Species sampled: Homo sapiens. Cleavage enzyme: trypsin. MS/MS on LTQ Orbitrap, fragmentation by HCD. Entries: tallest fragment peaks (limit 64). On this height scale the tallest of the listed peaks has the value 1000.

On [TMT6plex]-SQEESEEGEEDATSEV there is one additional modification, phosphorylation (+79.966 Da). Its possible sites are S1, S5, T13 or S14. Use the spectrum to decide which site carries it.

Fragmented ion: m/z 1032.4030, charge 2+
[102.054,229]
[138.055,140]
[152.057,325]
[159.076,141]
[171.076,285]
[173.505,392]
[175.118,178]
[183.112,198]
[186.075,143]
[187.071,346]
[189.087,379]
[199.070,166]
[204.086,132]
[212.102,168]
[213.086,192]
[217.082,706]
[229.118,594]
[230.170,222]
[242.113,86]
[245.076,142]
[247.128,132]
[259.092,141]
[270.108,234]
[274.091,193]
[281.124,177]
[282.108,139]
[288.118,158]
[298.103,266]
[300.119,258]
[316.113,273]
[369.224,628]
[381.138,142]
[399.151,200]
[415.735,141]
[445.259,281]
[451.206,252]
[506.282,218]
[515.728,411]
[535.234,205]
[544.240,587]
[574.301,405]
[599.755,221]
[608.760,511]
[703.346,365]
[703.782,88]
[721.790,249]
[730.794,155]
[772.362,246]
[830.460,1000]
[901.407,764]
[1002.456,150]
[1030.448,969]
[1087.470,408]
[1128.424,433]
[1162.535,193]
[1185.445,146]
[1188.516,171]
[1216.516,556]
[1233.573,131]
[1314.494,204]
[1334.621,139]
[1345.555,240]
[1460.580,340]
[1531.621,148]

The modified residue is S5: [TMT6plex]-SQEES[Phospho]EEGEEDATSEV. b2 at 445.259, b3 at 574.301 and b4 at 703.346 will fit S5 but will not fit S1. b7 at 1128.424, b8 at 1185.445 and b9 at 1314.494 can be matched with the modification on S5, but not with it on T13. S5 fits b7 at 1128.424, b8 at 1185.445 and b9 at 1314.494; the alternative, S14, fails to.

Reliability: firm
Fragment matches: imm. E 102.054, y2-H2O 229.118, whole tag 230.170, y2 247.128, DAT-H2O internal 270.108, DAT internal 288.118, EEG-H2O internal 298.103, EEG internal 316.113, b2 445.259, b3 574.301, b4 703.346, b5-H3PO4 772.362, b6-H3PO4 901.407, b7-H3PO4 1030.448, b8-H3PO4 1087.470, b7 1128.424, b8 1185.445, b9-H3PO4 1216.516, b9 1314.494, b10-H3PO4 1345.555, b11-H3PO4 1460.580, b12-H3PO4 1531.621